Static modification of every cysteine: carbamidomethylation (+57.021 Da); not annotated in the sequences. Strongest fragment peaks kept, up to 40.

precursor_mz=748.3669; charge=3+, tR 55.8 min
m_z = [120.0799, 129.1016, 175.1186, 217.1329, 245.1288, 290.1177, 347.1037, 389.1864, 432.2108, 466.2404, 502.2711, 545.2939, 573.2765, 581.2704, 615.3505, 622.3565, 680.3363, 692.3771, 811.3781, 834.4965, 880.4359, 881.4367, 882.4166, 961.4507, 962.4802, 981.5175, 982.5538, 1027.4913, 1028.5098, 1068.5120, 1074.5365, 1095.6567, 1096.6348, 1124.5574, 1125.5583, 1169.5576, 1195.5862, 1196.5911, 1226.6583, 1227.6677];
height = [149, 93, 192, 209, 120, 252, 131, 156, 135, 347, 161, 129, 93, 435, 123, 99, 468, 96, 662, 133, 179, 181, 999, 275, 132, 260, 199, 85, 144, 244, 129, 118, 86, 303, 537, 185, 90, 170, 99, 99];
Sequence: TGMVLLCGEITSVAMVDYQR - firm, 99%
Formula: C95H159N25O31S3
Theoretical neutral mass: 2242.0796 Da
Share of listed intensity explained: 55%
Bond coverage: 13 of 19
Source protein: S-adenosylmethionine synthase isoform type-1 (Mat1a, Q91X83)
Protein positions: 63-82
Neutral mass: 2242.079 Da
Residues the ladder does not order: T1-M3, C7-E9, S12-V13, Y18-Q19
Fragment assignments: 175.1186 = y1+; 290.1177 = b3+; 347.1037 = int. CGE; 389.1864 = b4+; 466.2404 = y3+; 502.2711 = b5+; 581.2704 = y4+; 615.3505 = b6+; 680.3363 = y5+; 811.3781 = y6+; 882.4166 = y7+; 961.4507 = b9+; 1068.5120 = y9+; 1074.5365 = b10+; 1169.5576 = y10+

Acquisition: Source species: Mus musculus. The study asks how amino acids regulate ammonia removal and shows that SIRT4 removes lysine carbamylation from ornithine transcarbamylase (OTC K307) to inactivate it. These two runs are carbamyl-lysine-enriched peptide analyses of mouse liver, used to screen for carbamylated proteins. Conditions of this sample: material: liver; extract: carbamyl-lysine peptide immunoenrichment. Digestion of the proteins employed trypsin. MS2 spectra: HCD, acquired on Orbitrap Fusion Lumos.